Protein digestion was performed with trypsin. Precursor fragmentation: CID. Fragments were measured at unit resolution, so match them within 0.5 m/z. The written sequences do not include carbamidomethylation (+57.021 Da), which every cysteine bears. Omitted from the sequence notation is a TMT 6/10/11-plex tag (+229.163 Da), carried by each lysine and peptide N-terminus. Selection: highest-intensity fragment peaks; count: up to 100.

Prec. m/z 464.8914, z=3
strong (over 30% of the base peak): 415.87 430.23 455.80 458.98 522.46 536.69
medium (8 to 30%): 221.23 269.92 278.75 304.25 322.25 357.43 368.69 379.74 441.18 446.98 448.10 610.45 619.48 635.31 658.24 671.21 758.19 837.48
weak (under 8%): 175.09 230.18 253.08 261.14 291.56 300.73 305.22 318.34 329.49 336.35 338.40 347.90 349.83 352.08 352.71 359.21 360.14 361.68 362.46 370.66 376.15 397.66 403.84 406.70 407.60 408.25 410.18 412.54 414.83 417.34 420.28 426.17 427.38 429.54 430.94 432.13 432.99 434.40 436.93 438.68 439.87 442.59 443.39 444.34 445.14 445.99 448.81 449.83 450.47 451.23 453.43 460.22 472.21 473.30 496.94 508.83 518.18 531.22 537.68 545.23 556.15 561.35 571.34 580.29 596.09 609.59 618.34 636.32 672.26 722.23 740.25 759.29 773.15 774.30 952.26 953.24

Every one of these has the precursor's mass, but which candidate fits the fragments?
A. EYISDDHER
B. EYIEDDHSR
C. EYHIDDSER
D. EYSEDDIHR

A, EYISDDHER. Matched b and y ion counts: 19 for A, 8 for B, 8 for C and 5 for D.

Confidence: near certain, 99%
Interpreted peaks: 175.09 (y(1)+), 221.23 (y(3)++), 278.75 (y(4)++), 304.25 (y(2)+), 359.21 (b(1)+), 360.14 (b(1)+ iso1), 379.74 (y(6)++), 441.18 (y(3)+), 458.98 (p-H2O+++), 522.46 (b(2)+), 545.23 (b(7)++), 556.15 (y(4)+), 635.31 (b(3)+), 636.32 (b(3)+ iso1), 671.21 (y(5)+), 672.26 (y(5)+ iso1), 722.23 (b(4)+), 758.19 (y(6)+), 759.29 (y(6)+ iso1), 837.48 (b(5)+), 952.26 (b(6)+), 953.24 (b(6)+ iso1)